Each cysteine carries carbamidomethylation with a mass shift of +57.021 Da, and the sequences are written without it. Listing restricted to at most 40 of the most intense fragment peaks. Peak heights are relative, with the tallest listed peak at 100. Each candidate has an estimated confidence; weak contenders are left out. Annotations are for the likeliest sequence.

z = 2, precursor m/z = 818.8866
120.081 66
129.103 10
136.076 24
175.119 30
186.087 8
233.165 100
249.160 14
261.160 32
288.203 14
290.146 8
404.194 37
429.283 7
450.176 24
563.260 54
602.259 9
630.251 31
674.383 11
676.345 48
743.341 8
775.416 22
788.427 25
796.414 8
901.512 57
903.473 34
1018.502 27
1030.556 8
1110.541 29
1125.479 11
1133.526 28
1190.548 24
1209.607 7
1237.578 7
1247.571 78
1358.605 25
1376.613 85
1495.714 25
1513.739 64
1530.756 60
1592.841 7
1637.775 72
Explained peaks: a2 at 233.165 | y12 at 1376.613 | y11 at 1247.571 | immonium F at 120.081 | y4 at 563.260 | y5 at 676.345 | y7 at 903.473 | b2 at 261.160 | y1 at 175.119 | y9 at 1133.526 | y8 at 1018.502 | y12-H2O at 1358.605 | y10 at 1190.548 | y3 at 450.176 | y6 at 775.416 | y2 at 290.146
Interpretation: FIEGGN[Deamidated]DQVILCDR [confident, 99%]
Molecular formula: C69H109N19O25S; Theoretical neutral mass: 1635.7563 Da; Bond coverage: 12 of 13; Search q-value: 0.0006; Protein match: 2-dehydro-3-deoxyphosphooctonate aldolase (kdsA, A0ABD0BXR9); Species: Enterobacter cloacae

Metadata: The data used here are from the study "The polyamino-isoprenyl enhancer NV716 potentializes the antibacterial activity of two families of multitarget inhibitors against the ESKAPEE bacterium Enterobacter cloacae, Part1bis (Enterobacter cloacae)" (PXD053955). Sample organism: Enterobacter cloacae. The study tests whether the membrane-permeabilizing enhancer NV716 lets oxadiazolone (OX) and cyclipostin/cyclophostin (CyC) inhibitors act on Enterobacter cloacae. It identifies their protein targets by click-chemistry activity-based protein profiling. Cultures were treated with alkyne probes iBPyneOX or CyC32yne plus NV716, or DMSO plus NV716 as the control. Biotin-clicked proteins were enriched on streptavidin and compared by label-free quantification. The sample: strain: ATCC 23355; material: cell lysate; extract: streptavidin enrichment of click-labelled proteins. Protease for the digest: trypsin. What were the spectra measured on? Q Exactive Plus. The software merged each recognised isotope cluster into one peak at charge 1.